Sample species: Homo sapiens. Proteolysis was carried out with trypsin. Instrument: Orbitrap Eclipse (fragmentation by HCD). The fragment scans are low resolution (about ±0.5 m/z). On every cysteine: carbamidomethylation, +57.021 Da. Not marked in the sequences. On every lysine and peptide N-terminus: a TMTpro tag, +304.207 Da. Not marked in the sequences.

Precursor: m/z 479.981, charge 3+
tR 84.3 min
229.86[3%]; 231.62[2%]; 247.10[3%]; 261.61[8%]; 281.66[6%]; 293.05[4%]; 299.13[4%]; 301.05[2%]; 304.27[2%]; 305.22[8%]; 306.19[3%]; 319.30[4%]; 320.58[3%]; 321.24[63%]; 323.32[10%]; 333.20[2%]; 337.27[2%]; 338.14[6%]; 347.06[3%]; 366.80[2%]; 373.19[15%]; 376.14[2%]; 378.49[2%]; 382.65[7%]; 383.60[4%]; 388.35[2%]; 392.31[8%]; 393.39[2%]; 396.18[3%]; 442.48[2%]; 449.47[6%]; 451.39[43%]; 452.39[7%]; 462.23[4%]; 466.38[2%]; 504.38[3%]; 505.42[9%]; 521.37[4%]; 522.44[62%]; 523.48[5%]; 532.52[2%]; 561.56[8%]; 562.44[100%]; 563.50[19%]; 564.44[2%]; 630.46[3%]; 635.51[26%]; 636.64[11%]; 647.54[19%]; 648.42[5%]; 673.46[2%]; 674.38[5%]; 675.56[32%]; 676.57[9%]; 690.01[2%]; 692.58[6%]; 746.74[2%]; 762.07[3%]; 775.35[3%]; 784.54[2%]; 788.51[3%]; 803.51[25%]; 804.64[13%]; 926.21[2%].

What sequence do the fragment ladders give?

The precursor's neutral mass is 1436.921 Da, given m/z 479.981 and charge 3+.

y series | from C-terminus | start H2O + H+ (19.018):
y1 451.39: +432.37 = K(+304.21)
y2 522.44: +71.05 = A
y3 635.51: +113.07 = L/I
Last y ion to MH+: 802.42 = a stretch of undetermined residues

b series, N-terminal residue first, counted from a proton (1.007):
b1 392.31: +391.30 = S with the terminal +304.21
b2 505.42: +113.11 = L/I
b3 562.44: +57.02 = G
b4 675.56: +113.12 = L/I
b5 803.51: +127.95 = Q
MH+ less water exceeds the last b ion by 616.41, corresponding to a stretch of undetermined residues

For the matched peptide, SLGLQLAK, the calculated mass is 1436.921 Da. The masses do not tell L from I, so that choice is not read from the ladders.

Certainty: confident
What each peak is: [(261.61, "y2++"), (392.31, "b1+"), (451.39, "y1+"), (452.39, "y1+ iso1"), (504.38, "y2-H2O+"), (505.42, "b2+"), (522.44, "y2+"), (523.48, "y2+ iso1"), (562.44, "b3+"), (563.50, "b3+ iso1"), (635.51, "y3+"), (636.64, "y3+ iso1"), (647.54, "a4+"), (675.56, "b4+"), (676.57, "b4+ iso1"), (803.51, "b5+"), (804.64, "b5+ iso1")]